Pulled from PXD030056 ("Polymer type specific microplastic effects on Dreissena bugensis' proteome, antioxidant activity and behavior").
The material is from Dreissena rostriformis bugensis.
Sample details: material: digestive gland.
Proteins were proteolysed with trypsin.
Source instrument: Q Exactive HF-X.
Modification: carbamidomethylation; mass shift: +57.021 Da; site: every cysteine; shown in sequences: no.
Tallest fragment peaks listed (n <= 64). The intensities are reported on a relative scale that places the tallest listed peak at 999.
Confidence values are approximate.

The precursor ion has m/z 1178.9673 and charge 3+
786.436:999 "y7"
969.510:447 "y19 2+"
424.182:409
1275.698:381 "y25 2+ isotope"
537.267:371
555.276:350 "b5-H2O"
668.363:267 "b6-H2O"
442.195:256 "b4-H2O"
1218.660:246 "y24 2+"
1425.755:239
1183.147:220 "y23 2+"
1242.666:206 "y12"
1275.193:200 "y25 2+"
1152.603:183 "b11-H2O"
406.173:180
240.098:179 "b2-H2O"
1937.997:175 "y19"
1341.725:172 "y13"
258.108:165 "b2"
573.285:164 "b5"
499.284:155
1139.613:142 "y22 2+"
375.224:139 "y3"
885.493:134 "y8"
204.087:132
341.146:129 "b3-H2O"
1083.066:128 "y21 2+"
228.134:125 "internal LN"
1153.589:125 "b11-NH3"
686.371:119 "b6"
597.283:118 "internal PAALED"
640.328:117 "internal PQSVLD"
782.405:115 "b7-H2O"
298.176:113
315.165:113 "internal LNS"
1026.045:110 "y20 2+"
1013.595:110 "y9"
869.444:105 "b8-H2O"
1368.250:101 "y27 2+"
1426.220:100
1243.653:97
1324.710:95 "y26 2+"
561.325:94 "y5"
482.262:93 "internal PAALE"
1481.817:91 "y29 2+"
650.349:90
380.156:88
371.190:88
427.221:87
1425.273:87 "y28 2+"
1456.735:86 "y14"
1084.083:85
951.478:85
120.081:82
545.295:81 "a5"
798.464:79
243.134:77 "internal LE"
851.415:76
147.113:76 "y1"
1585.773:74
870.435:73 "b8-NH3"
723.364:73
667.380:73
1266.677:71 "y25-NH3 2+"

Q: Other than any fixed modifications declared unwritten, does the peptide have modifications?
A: No, none to report.

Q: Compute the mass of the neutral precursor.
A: The neutral mass is 3533.880 Da, from (m/z − 1.00728) × 3.

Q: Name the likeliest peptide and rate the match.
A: {"EQTTLLNSVLASLNLPAALEDVGGDKVPQSVLDK": "99%"}

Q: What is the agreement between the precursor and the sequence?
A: The m/z calculates to 1178.9682, so the error is -0.8 ppm.

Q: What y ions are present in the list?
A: y1, y3, y5, y7, y8, y9, y12, y13, y14, y19, y20, y21, y22, y23, y24, y25, y26, y27, y28 and y29.